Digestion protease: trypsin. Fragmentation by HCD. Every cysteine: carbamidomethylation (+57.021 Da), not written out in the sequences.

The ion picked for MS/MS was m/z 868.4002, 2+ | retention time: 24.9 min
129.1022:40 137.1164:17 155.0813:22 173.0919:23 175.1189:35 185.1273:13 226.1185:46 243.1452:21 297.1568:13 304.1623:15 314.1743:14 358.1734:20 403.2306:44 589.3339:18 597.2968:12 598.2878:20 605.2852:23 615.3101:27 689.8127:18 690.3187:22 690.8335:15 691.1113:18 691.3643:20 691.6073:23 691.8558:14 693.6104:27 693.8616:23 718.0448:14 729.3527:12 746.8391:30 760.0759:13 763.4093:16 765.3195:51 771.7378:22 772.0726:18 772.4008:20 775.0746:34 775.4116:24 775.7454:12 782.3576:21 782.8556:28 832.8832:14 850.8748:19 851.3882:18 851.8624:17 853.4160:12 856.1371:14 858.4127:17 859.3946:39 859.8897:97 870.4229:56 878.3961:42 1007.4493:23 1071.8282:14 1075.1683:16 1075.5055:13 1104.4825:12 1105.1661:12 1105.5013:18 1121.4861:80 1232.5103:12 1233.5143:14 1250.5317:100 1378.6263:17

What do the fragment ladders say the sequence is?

The precursor appears at m/z 868.4002 with charge 2+; its neutral mass is 1734.786 Da.

y-ion series, C-terminus onward, starting at 19.018 (water plus a proton):
y1 175.1189: +156.1011 = R
y2 304.1623: +129.0434 = E
y3 403.2306: +99.0683 = V
y5 605.2852: +202.0546 = a gap consistent with D + S
y6 765.3195: +160.0343 = C(+57.02)
y7 878.3961: +113.0766 = L/I
y8 1007.4493: +129.0532 = E
y9 1121.4861: +114.0368 = N
y10 1250.5317: +129.0456 = E
y11 1378.6263: +128.0946 = K
MH+ - last y ion: 357.17 = a gap (residues unknown)

b-ion series, N-terminus onward, starting at 1.007 (a proton):
b2 173.0919: +172.0846 = a gap consistent with A + T
b4 358.1734: +185.0815 = a gap consistent with A + N, or G + Q
b6 615.3101: +257.1367 = a gap consistent with E + K, or R + T
b7 729.3527: +114.0426 = N

Partial sequence: [gap 172.0846][gap 185.0815]KENELC[gap 202.0546]VER. L = Leu or Ile.

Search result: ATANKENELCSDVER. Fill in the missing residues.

The gap of 172.0846 is AT, calculated 172.085.
The gap of 185.0815 is AN, calculated 185.080.
The gap of 202.0546 is SD, calculated 202.059.
Total: 1734.784 Da calculated, 1734.786 Da from the precursor.

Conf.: 0.99
Fragment matches: y1 175.1189, y2 304.1623, y3 403.2306, y5 605.2852, y6 765.3195, y7 878.3961, y8 1007.4493, y9 1121.4861, y10 1250.5317, y11 1378.6263, y11++ 689.8127, y12++ 746.8391, y13++ 782.3576, y14++ 832.8832, b2 173.0919, b4 358.1734, b6 615.3101, b7 729.3527, y10-H2O 1232.5103, y10-NH3 1233.5143, b2-H2O 155.0813, b3-H2O 226.1185, b6-H2O 597.2968, b6-NH3 598.2878, p-H2O++ 859.3946, p-NH3++ 859.8897, int NK 243.1452, y11++ iso1 690.3187, y13++ iso1 782.8556